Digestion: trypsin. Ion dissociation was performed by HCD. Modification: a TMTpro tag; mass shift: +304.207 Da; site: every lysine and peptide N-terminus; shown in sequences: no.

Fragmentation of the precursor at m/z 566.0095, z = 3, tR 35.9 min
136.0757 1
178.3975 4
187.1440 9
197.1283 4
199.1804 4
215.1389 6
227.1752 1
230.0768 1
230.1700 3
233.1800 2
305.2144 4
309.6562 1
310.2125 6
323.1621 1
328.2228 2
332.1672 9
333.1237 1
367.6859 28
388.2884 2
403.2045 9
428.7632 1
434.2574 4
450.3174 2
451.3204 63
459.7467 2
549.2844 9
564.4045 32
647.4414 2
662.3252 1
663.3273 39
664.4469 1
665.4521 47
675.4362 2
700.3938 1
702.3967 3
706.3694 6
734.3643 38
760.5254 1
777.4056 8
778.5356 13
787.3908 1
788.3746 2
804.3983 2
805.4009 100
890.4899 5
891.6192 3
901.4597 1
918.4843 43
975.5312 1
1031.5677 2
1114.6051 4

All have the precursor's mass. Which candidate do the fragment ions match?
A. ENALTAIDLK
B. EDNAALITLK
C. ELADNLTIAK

Best fit: B
In terms of matched b and y ions, the counts are 3 for A, 12 for B and 2 for C.

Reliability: 99%
Peaks accounted for:
m/z 805.4009: b5
m/z 451.3204: y1
m/z 665.4521: y3
m/z 918.4843: b6
m/z 663.3273: b3
m/z 734.3643: b4
m/z 564.4045: y2
m/z 778.5356: y4
m/z 187.1440: internal-IT-28
m/z 549.2844: b2
m/z 777.4056: a5
m/z 215.1389: internal-IT
m/z 310.2125: internal-LIT-18
m/z 706.3694: a4
m/z 890.4899: a6
m/z 199.1804: internal-LI-28
m/z 434.2574: b1
m/z 305.2144: whole tag
m/z 197.1283: internal-IT-18
m/z 1114.6051: b8-18
m/z 891.6192: y5
m/z 1031.5677: b7
m/z 788.3746: b5-17
m/z 647.4414: y3-18
m/z 328.2228: internal-LIT
m/z 227.1752: internal-LI
m/z 901.4597: b6-17
m/z 760.5254: y4-18
m/z 787.3908: b5-18
m/z 230.0768: internal-DN